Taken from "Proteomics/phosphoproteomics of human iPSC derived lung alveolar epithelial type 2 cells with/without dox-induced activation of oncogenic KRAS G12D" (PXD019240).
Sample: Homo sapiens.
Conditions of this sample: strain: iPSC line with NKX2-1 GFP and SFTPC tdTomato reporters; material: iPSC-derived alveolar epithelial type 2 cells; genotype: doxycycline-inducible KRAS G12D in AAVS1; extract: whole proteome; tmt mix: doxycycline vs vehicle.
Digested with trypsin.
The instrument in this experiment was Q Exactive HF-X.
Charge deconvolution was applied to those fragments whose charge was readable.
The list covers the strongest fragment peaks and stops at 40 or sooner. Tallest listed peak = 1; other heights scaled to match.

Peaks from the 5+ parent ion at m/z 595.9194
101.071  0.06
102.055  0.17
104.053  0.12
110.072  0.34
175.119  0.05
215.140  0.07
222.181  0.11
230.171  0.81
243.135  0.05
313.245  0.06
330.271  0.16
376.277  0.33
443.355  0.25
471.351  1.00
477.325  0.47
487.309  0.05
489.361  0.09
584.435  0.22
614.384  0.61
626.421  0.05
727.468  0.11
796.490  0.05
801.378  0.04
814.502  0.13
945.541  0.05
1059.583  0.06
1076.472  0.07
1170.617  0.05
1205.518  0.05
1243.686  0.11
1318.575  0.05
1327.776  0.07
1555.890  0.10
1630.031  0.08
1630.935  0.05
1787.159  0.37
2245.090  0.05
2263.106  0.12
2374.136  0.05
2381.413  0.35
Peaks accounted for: 101.07 -> imm(Q), 102.06 -> imm(E), 104.05 -> imm(M), 110.07 -> imm(H), 215.14 -> int LE-CO, 230.17 -> tag ion, 243.14 -> int LE, 330.27 -> a1, 376.28 -> y1, 443.36 -> a2, 471.35 -> b2, 477.33 -> y2, 584.44 -> b3, 614.38 -> y3, 727.47 -> y4, 796.49 -> y5-H2O, 814.50 -> y5, 945.54 -> y6, 1059.58 -> y7, 1170.62 -> y8-NH3, 2245.09 -> y18-H2O, 2263.11 -> y18, 2374.14 -> y19-H2O
Proposed peptide: K[TMT6plex]LLEGEESRLESGMQNMSIHTK[TMT6plex] [50%]; or [TMT6plex]-KLLEGEESRLESGMQNMSIHTK[TMT6plex] [35%]
The fragments leave the site open.
From protein: Keratin, type II cytoskeletal 8 (KRT8, P05787); Neutral mass: 2974.561 Da